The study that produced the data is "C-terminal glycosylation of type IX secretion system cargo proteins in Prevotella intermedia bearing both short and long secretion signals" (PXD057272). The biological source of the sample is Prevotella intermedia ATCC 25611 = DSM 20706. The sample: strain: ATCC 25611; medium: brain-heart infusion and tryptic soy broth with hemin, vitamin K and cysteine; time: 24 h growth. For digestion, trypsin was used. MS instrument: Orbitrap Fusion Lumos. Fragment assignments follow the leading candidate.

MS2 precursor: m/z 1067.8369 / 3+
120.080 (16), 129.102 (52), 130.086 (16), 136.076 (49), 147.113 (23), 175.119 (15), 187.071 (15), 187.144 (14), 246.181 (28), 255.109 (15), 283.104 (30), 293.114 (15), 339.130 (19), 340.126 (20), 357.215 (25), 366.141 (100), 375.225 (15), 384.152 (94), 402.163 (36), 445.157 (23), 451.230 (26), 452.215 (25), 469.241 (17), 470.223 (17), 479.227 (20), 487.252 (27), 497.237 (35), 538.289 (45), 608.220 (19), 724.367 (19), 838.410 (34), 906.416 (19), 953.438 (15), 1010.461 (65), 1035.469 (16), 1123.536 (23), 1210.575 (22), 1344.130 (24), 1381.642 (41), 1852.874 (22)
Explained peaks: 147.113 y1, 246.181 y2, 375.225 y3, 538.289 y4, 724.367 y5, 838.410 y6, 953.438 y7, 1010.461 y8, 1123.536 y9, 1210.575 y10, 1381.642 y12, 1852.874 y17, 1344.130 y24(2+), 187.071 b2, 402.163 b4, 129.102 y1-18, 130.086 y1-17, 357.215 y3-18, 283.104 b3-18, 384.152 b4-18, 497.237 b5-18, 293.114 internal-YE, 445.157 internal-DAEE, 136.076 immonium Y
Sequence: EGNTIYDAEEVKAEGTLGNSIGDNWYEVK
Posterior probability: 99%
Lower-ranked matches: none close
Modifications: none; Theoretical neutral mass: 3200.4786 Da; Precursor mass error: +3.2 ppm; Bonds covered: 15 of 28; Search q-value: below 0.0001; Protein match: Uncharacterized protein (PI172_0346, A0AAD1F6D8); Location: 101-129; Taxon: Prevotella intermedia